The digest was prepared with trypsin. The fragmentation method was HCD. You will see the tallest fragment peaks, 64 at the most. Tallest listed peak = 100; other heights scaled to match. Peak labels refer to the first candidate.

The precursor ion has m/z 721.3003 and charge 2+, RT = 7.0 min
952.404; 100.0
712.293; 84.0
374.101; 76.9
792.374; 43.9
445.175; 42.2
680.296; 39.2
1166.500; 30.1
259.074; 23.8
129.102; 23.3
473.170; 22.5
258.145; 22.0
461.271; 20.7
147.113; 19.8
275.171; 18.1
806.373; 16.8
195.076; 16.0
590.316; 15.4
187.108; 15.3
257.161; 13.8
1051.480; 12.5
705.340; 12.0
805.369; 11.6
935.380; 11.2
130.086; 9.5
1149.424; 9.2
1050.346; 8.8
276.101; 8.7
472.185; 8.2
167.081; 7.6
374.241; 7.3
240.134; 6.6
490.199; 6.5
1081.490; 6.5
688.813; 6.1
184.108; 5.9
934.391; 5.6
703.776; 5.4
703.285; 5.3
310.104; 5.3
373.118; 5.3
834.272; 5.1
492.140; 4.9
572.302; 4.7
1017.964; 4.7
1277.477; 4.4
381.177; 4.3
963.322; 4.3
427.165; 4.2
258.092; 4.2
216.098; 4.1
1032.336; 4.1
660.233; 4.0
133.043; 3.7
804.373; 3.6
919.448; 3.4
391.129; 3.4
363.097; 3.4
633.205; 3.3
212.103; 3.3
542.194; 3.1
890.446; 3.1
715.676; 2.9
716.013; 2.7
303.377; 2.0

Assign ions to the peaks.
mz,ion
952.404,y8
712.293,p-H2O++
374.101,b3-NH3
792.374,y7
1166.500,y10
259.074,b2-NH3
129.102,y1-H2O
473.170,b4-NH3
258.145,y2-NH3
461.271,y4
147.113,y1
275.171,y2
590.316,y5
187.108,int. SV
257.161,y2-H2O
1051.480,y9
705.340,y6
935.380,y8-NH3
130.086,y1-NH3
1149.424,b10-H2O
1050.346,b9-H2O
276.101,b2
472.185,b4-H2O
374.241,y3
490.199,b4
934.391,y8-H2O
373.118,b3-H2O
834.272,b7-H2O
492.140,int. C(+57.02)SDE
572.302,y5-H2O
1277.477,b11-H2O
963.322,b8-H2O
258.092,b2-H2O
133.043,imm. C(cam)
391.129,b3
363.097,int. C(+57.02)SD
633.205,b5-NH3
212.103,b2-CH4SO

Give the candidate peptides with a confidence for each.
QM(+15.99)DVC(+57.02)SDESVQK, probability 99%

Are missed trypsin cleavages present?
Count: 0.

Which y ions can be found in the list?
y1, y2, y3, y4, y5, y6, y7, y8, y9 and y10.

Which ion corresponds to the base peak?
Ion y8 is the peak at m/z 952.404: the last 8 residues (CSDESVQK), charge 1+.

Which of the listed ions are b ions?
b2, b3 and b4.